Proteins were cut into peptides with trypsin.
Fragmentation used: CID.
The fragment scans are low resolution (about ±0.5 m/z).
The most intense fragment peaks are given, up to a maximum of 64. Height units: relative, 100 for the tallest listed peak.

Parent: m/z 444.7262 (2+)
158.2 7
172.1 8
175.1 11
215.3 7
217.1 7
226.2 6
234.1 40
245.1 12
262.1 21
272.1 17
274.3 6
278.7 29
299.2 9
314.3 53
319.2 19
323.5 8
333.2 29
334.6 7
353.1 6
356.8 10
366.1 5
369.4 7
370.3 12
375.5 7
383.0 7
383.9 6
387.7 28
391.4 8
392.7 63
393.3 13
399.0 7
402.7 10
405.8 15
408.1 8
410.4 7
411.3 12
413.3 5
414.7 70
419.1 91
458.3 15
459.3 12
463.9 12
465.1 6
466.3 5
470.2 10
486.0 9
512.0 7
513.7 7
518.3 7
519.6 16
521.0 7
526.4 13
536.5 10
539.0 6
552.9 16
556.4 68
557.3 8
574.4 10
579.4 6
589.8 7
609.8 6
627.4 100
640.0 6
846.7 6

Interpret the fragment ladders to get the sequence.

The precursor's neutral mass is 887.438 Da, given m/z 444.7262 and charge 2+.

y series from the C-terminal end, starting value H2O + H+ (19.018):
y1 175.1: +156.1 = R
y2 272.1: +97.0 = P
y3 419.1: +147.0 = F
y4 556.4: +137.3 = H
y5 627.4: +71.0 = A
Remainder from the last y ion to MH+: 261.0 = a gap that may be C(+57.02) + T, or F + N, or M(+15.99) + N (this step gives no order)

Beginning at a proton (1.007), read the b ions from the N-terminus:
b2 262.1: +261.1 = a gap that may be C(+57.02) + T, or F + N, or M(+15.99) + N (this step gives no order)
b3 333.2: +71.1 = A
b4 470.2: +137.0 = H
Remaining mass between the last b ion and MH+ - H2O: 400.2 = a gap (residues unknown)

Combined: (261.1 Da)AHFPR. These steps give only the mass of each gap.

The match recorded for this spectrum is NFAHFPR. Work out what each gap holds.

261.1 = NF (calculated 261.111)
The whole peptide comes to 887.440 Da, against 887.438 measured.

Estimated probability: 99%
Labelled peaks: 158.2 (y1-NH3+) | 175.1 (y1+) | 234.1 (a2+) | 245.1 (b2-NH3+) | 262.1 (b2+) | 272.1 (y2+) | 278.7 (y4++) | 314.3 (y5++) | 333.2 (b3+) | 387.7 (y6++) | 419.1 (y3+) | 470.2 (b4+) | 556.4 (y4+) | 557.3 (y4+ isotope) | 627.4 (y5+)